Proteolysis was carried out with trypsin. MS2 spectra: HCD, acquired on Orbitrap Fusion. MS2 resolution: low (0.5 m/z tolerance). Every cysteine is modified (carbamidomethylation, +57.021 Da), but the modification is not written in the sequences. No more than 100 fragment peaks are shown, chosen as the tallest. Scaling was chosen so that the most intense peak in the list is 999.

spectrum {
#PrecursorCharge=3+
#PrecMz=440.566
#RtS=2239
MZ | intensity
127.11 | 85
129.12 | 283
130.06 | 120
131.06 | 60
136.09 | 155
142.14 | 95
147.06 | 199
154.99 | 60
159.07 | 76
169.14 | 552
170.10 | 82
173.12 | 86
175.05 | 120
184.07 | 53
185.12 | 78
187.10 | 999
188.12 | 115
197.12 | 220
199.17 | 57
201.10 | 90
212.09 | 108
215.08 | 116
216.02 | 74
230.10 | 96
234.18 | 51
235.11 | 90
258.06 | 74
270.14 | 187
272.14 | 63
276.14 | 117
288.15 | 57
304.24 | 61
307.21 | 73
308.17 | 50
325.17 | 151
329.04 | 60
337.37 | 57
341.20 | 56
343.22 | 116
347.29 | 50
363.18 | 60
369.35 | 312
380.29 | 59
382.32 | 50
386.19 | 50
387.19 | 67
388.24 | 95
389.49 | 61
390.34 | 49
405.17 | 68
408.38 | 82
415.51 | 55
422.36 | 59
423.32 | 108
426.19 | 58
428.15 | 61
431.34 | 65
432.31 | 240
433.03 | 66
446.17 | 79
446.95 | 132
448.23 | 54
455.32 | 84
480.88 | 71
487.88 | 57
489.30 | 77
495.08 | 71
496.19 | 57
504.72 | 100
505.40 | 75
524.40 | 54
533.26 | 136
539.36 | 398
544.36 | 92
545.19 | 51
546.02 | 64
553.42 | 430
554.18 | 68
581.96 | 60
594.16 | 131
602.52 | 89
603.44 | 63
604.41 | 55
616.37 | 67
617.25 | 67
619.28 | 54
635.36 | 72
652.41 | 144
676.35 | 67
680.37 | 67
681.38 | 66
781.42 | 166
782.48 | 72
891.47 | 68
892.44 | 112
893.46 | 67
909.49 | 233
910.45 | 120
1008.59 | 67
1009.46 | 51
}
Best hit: DVPVQTFKEEK 0.99
Modifications: none | Monoisotopic mass: 1318.6769 Da | Intensity explained: 43% | Neutral mass: 1318.676 Da | Residues whose order the peaks leave open: D1-V2
What each peak is:
129.12  y1-H2O
147.06  y1
187.10  a2
197.12  b2-H2O
215.08  b2
270.14  b5(2+)
276.14  y2
369.35  y9(3+)
387.19  y3-H2O
405.17  y3
455.32  y7(2+)
504.72  y8(2+)
533.26  y4
539.36  b5
544.36  y9-H2O(2+)
553.42  y9(2+)
680.37  y5
781.42  y6
782.48  y6 iso1
892.44  y7-NH3
893.46  y7-NH3 iso1
909.49  y7
910.45  y7 iso1
1008.59  y8
1009.46  y8 iso1